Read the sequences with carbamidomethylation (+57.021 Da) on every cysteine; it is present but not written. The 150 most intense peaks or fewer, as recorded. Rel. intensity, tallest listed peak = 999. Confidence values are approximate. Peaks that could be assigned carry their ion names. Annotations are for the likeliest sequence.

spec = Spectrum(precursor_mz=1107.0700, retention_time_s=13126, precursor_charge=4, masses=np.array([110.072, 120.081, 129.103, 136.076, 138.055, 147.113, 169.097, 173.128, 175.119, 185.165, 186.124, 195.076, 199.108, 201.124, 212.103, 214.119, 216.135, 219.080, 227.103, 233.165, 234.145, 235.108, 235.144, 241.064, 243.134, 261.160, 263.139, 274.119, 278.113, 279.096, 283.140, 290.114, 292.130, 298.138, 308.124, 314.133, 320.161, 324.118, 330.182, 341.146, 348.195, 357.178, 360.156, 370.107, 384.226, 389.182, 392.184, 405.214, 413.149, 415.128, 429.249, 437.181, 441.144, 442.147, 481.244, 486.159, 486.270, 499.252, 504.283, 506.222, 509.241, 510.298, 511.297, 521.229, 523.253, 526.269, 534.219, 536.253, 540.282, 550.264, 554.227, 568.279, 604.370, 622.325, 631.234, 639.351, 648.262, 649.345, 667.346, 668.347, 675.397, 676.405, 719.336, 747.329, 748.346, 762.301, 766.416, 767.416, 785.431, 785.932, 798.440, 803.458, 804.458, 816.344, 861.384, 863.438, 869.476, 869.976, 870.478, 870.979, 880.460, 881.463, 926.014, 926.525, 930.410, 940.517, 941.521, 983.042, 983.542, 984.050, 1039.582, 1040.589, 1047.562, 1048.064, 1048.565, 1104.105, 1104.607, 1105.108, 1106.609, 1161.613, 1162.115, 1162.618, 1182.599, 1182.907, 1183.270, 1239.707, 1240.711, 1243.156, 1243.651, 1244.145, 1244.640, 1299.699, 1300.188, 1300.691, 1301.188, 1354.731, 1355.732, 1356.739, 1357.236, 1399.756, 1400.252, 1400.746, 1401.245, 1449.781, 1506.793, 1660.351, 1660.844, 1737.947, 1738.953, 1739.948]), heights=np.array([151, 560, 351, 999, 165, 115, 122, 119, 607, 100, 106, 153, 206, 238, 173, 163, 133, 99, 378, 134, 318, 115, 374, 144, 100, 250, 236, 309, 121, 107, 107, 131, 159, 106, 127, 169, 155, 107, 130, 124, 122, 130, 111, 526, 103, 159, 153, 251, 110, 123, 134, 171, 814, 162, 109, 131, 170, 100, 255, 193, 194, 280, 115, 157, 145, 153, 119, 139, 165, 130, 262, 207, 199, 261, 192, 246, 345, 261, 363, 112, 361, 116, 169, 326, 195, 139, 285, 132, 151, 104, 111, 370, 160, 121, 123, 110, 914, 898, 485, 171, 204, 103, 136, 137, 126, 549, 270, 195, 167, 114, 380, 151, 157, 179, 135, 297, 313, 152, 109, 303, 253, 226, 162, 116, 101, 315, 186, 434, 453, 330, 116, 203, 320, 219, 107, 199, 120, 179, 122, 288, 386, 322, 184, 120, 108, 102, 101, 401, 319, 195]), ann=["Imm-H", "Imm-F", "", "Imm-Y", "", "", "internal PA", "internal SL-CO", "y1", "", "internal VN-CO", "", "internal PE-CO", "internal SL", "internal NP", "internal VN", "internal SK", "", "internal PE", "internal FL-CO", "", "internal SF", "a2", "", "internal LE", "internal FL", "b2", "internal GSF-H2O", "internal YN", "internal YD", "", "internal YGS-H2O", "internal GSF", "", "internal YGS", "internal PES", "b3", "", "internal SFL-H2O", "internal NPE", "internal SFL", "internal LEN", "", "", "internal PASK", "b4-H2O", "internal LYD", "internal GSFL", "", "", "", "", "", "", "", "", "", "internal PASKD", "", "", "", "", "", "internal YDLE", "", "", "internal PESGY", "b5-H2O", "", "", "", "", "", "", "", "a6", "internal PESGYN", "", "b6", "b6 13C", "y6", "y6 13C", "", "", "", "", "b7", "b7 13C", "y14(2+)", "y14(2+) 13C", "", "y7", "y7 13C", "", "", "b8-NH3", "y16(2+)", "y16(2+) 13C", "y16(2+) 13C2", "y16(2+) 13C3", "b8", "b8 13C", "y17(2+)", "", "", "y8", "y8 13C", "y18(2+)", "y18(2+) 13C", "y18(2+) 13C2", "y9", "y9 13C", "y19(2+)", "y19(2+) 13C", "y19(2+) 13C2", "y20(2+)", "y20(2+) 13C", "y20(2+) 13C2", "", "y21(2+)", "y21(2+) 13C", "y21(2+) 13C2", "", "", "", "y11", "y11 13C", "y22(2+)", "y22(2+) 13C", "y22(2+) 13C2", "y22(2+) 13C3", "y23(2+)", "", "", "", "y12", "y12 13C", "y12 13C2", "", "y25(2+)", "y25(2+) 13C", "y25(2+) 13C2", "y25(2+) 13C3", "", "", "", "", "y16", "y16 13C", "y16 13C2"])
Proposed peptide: VYGSFLVNPESGYNVSLLYDLENLPASKDSIVHQAGMLKR selected as M+1 (confidence 45%); or VYGSFLVNPESGYN(+0.98)VSLLYDLENLPASKDSIVHQAGMLKR (confidence 40%)
The 1 Da shift has two readings: isotope or deamidation.
Protein match: Actin-related protein 2/3 complex subunit 2 (ARPC2, O15144) | Residues: 79-118 | Measured neutral mass: 4424.251 Da (M+1 peak)

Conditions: The sample was sourced from Homo sapiens. Sample details: material: peripheral blood mononuclear cells; treatment: inflammatory stimulation plus dexamethasone; extract: nuclear proteins; method: Q Exactive LC-MS/MS. enzyme=trypsin. Fragmented using HCD.